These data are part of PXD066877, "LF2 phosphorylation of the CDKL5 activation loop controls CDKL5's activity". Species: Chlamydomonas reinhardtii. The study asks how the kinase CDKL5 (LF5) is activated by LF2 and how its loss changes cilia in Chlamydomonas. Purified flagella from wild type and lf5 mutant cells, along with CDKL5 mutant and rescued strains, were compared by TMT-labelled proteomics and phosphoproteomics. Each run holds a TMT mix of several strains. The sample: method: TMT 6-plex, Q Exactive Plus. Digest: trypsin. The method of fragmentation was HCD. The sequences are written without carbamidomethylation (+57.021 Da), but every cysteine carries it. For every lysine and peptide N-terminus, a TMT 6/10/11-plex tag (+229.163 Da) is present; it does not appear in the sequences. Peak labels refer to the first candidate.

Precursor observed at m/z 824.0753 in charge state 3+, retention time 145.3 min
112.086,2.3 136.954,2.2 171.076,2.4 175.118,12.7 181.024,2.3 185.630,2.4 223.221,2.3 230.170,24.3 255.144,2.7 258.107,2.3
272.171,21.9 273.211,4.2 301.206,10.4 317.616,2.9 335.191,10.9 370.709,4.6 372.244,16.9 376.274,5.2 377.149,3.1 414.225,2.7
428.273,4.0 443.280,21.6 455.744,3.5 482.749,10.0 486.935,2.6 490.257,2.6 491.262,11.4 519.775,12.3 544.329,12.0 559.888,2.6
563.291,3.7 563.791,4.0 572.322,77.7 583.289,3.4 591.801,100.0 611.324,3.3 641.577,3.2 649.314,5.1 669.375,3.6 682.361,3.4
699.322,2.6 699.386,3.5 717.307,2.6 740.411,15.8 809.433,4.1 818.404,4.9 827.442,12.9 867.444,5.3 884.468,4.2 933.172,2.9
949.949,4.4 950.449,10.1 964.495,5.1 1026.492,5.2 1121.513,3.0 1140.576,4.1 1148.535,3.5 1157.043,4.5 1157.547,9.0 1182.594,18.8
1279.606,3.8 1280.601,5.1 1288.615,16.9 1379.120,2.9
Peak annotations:
ion	m/z
y(13)++	591.801
b(4)	572.322
whole tag	230.170
y(2)	272.171
b(3)	443.280
y(13)	1182.594
b(2)	372.244
b(12)	1288.615
b(6)	740.411
b(7)	827.442
y(1)	175.118
y(11)++	519.775
a(4)	544.329
y(10)++	491.262
b(1)	301.206
y(10)-NH3++	482.749
y(9)-NH3	867.444
y(14)++	649.314
y(14)-NH3	1280.601
y(10)-NH3	964.495
parent-NH3+++	818.404
y(21)++	949.949
y(9)	884.468
a(1)	273.211
b(7)-H2O	809.433
y(12)++ M+1	563.791
y(3)	428.273
y(14)-H2O	1279.606
y(12)++	563.291
b(5)	669.375
y(6)	699.386
y(6)-NH3	682.361
y(13)-NH3++	583.289
y(5)-NH3	611.324
y(8)++	414.225
y(2)-NH3	255.144
R-NH3 immonium	112.086
Proposed peptide: AAAEPASTSSAN[Deamidated]GSGPGGAAAERPR
Reliability: firm
Modifications: deamidation on N12
Calculated monoisotopic mass: 2469.2047 Da
Mass error: -0.3 ppm
Intensity explained: 82%
Bonds covered: 18 of 24
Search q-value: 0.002
From protein: Uncharacterized protein (CHLRE_16g688050v5, A0A2K3CUK8)
Organism: Chlamydomonas reinhardtii
Residues whose order the peaks leave open: T8-A11, G18-A19, A20-E22